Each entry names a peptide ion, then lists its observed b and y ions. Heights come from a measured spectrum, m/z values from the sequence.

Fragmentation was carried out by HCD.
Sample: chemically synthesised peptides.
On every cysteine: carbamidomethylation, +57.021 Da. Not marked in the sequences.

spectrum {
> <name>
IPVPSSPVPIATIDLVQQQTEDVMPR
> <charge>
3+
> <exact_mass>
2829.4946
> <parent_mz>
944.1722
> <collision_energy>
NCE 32
   peak_mz  rel. int. annotation
   175.119         19       y(1)
   211.144         10       b(2)
   272.172        100       y(2)
   403.212         64       y(3)
   494.297          9       b(5)
   502.281         19       y(4)
   617.308         23       y(5)
   746.350         16       y(6)
   777.451         68       b(8)
   847.398         32       y(7)
   975.456         23       y(8)
   987.587         30      b(10)
  1058.625         22      b(11)
  1103.515         33       y(9)
  1159.672         13      b(12)
  1231.574         56      y(10)
  1330.642         20      y(11)
  1387.783         27      b(14)
  1558.753         12      y(13)
  1599.936         11      b(16)
}

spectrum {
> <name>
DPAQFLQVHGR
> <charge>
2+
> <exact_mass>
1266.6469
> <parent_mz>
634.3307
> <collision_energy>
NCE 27
   peak_mz  rel. int. annotation
   175.119          5       y(1)
   213.087         17       b(2)
   232.140         23       y(2)
   284.124         25       b(3)
   369.199         31       y(3)
   412.183         30       b(4)
   428.743          3     y(7)++
   468.268         20       y(4)
   492.772         14     y(8)++
   528.291         18     y(9)++
   559.251         20       b(5)
   576.817        100    y(10)++
   596.326         32       y(5)
   672.335         13       b(6)
   709.410         39       y(6)
   800.394          6       b(7)
   856.479         61       y(7)
   899.462          8       b(8)
   984.537         26       y(8)
  1036.521          7       b(9)
  1055.574         13       y(9)
  1093.542          1      b(10)
}

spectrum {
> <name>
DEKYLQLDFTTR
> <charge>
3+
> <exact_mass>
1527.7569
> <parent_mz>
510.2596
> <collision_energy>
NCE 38
   peak_mz  rel. int. annotation
   175.119         24       y(1)
   245.077          9       b(2)
   262.645          2     y(4)++
   276.167         17       y(2)
   325.163          1     b(5)++
   373.172         12       b(3)
   377.214         46       y(3)
   389.193          1     b(6)++
   524.283        100       y(4)
   536.235         34       b(4)
   639.310         76       y(5)
   649.319         22       b(5)
   752.394         30       y(6)
   777.378          6       b(6)
   880.452          3       y(7)
   993.536          2       y(8)
  1156.600          1       y(9)
}

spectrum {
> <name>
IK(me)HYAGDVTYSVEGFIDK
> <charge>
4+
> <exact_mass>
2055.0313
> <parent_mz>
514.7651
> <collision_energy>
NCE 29
   peak_mz  rel. int. annotation
   147.113         10       y(1)
   256.202          2       b(2)
   261.650          2     y(4)++
   262.140         39       y(2)
   375.224         21       y(3)
   393.261          2       b(3)
   400.208         38     b(7)++
   404.216          4     y(7)++
   417.212          2   b(11)+++
   449.743         34     b(8)++
   450.235         14   b(12)+++
   500.267         54     b(9)++
   522.292         12       y(4)
   556.324          4       b(4)
   579.314         73       y(5)
   581.798         20    b(10)++
   625.314         43    b(11)++
   627.361          4       b(5)
   648.323          2   y(17)+++
   674.848          2    b(12)++
   708.356        100       y(6)
   799.410         17       b(7)
   807.425         21       y(7)
   894.457         22       y(8)
   898.478         16       b(8)
   999.526         11       b(9)
  1057.520          2       y(9)
  1162.589          2      b(10)
}

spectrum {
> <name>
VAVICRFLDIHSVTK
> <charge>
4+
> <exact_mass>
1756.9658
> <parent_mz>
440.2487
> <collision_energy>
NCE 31
   peak_mz  rel. int. annotation
   147.113         18       y(1)
   171.113         56       b(2)
   248.160         23       y(2)
   270.181          3       b(3)
   286.164         32     y(5)++
   342.706         48     y(6)++
   347.229          8       y(3)
   400.219          2     y(7)++
   434.261         40       y(4)
   459.243          6   y(11)+++
   496.938         28   y(12)+++
   529.961         26   y(13)+++
   530.295         20     y(9)++
   553.640          9   y(14)+++
   571.320         27       y(5)
   608.346          7    y(10)++
   684.404         15       y(6)
   688.361         64    y(11)++
   699.397          2       b(6)
   744.903        100    y(12)++
   794.437          7    y(13)++
   799.431         11       y(7)
   912.515          2       y(8)
  1059.583          1       y(9)
}

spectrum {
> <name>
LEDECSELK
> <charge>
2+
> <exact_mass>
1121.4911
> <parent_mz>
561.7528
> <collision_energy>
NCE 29
   peak_mz  rel. int. annotation
   147.113          6       y(1)
   243.134         31       b(2)
   260.197          8       y(2)
   358.161          6       b(3)
   389.239          2       y(3)
   476.271          7       y(4)
   487.203          2       b(4)
   636.302         14       y(5)
   734.266          2       b(6)
   765.345         13       y(6)
   880.372        100       y(7)
  1009.414         38       y(8)
}

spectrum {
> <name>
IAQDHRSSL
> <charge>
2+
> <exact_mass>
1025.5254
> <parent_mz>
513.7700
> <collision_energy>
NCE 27
   peak_mz  rel. int. annotation
   185.128         14       b(2)
   300.167          3     y(5)++
   306.166          2       y(3)
   313.187          4       b(3)
   404.707          5     b(7)++
   421.709         44     y(7)++
   428.214          6       b(4)
   448.223         15     b(8)++
   457.228        100     y(8)++
   462.267          6       y(4)
   565.273          3       b(5)
   599.326         25       y(5)
   714.353         30       y(6)
   721.374          2       b(6)
   842.411         32       y(7)
   913.449         19       y(8)
}

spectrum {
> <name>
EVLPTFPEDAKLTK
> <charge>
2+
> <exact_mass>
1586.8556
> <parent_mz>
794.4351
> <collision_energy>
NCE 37
   peak_mz  rel. int. annotation
   147.113          9       y(1)
   229.118        100       b(2)
   248.160         16       y(2)
   342.202          5       b(3)
   361.245         12       y(3)
   451.253         26     y(8)++
   489.340         16       y(4)
   524.787          9     y(9)++
   560.377         26       y(5)
   623.838          7    y(11)++
   675.404         16       y(6)
   784.424          3       b(7)
   804.446          8       y(7)
   901.499         87       y(8)
  1048.567         21       y(9)
  1149.615         12      y(10)
  1246.668         25      y(11)
  1359.752          1      y(12)
}

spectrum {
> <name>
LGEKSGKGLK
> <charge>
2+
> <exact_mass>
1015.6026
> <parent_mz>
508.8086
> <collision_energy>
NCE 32
   peak_mz  rel. int. annotation
   147.113         42       y(1)
   171.113         25       b(2)
   260.197          8       y(2)
   300.155         10       b(3)
   317.218         18       y(3)
   359.235         16     y(7)++
   423.756         16     y(8)++
   428.250          8       b(4)
   435.756          4     b(9)++
   452.267        100     y(9)++
   502.335         16       y(5)
   515.282         11       b(5)
   589.367         79       y(6)
   700.399         11       b(7)
   717.462         45       y(7)
   757.420         26       b(8)
   846.504         16       y(8)
   870.504         31       b(9)
   903.526         45       y(9)
}

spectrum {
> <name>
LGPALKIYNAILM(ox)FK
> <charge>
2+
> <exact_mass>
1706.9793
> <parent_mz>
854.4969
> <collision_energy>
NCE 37
   peak_mz  rel. int. annotation
   147.113         42       y(1)
   171.113          3       b(2)
   268.166         52       b(3)
   294.181         99       y(2)
   339.203        100       b(4)
   441.217         57       y(3)
   452.287         54       b(5)
   485.790          3     b(9)++
   521.308         16    b(10)++
   554.301         49       y(4)
   577.850          2    b(11)++
   580.382         25       b(6)
   628.857          6    y(10)++
   667.385         13       y(5)
   685.399          3    y(11)++
   693.466         35       b(7)
   738.422         13       y(6)
   769.444          5    y(13)++
   797.955          7    y(14)++
   852.465         15       y(7)
   856.529         12       b(8)
   970.572          7       b(9)
  1015.528         37       y(8)
  1041.609         51      b(10)
  1128.612         27       y(9)
  1154.693         28      b(11)
  1256.707         21      y(10)
  1267.777          7      b(12)
  1369.791          6      y(11)
}

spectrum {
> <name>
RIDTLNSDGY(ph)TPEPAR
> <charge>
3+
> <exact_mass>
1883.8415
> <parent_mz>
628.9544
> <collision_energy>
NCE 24
   peak_mz  rel. int. annotation
   175.119          3       y(1)
   270.192          2       b(2)
   285.156         32     y(5)++
   300.179          2     b(5)++
   335.680         20     y(6)++
   343.209         37       y(3)
   357.201          5     b(6)++
   385.219          5       b(3)
   400.717          4     b(7)++
   458.230          1     b(8)++
   472.251          6       y(4)
   485.705         10     y(8)++
   486.267         12       b(4)
   486.741          2     b(9)++
   543.219          5     y(9)++
   569.304        100       y(5)
   586.735          7    y(10)++
   599.351         44       b(5)
   608.256         12    b(10)++
   643.756          4    y(11)++
   658.780         13    b(11)++
   670.352         35       y(6)
   713.394         39       b(6)
   800.426         12       b(7)
   913.382         12       y(7)
   915.453         20       b(8)
   970.403         23       y(8)
   972.474         16       b(9)
  1085.430         11       y(9)
  1172.462          5      y(10)
  1215.504         11      b(10)
  1316.552          7      b(11)
}

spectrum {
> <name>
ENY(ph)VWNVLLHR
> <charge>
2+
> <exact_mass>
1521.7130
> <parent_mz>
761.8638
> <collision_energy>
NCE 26
   peak_mz  rel. int. annotation
   175.119         27       y(1)
   244.093          8       b(2)
   312.178         46       y(2)
   425.262         39       y(3)
   469.272          9     y(7)++
   487.122         28       b(3)
   518.806          3     y(8)++
   538.346         78       y(4)
   586.191         23       b(4)
   637.414         28       y(5)
   640.321         17     y(9)++
   697.342         11    y(10)++
   751.457         57       y(6)
   772.270          9       b(5)
   886.313          3       b(6)
   937.537        100       y(7)
   985.382         14       b(7)
  1036.605         24       y(8)
  1098.466          4       b(8)
  1211.550          3       b(9)
  1279.635          8       y(9)
  1348.609          4      b(10)
}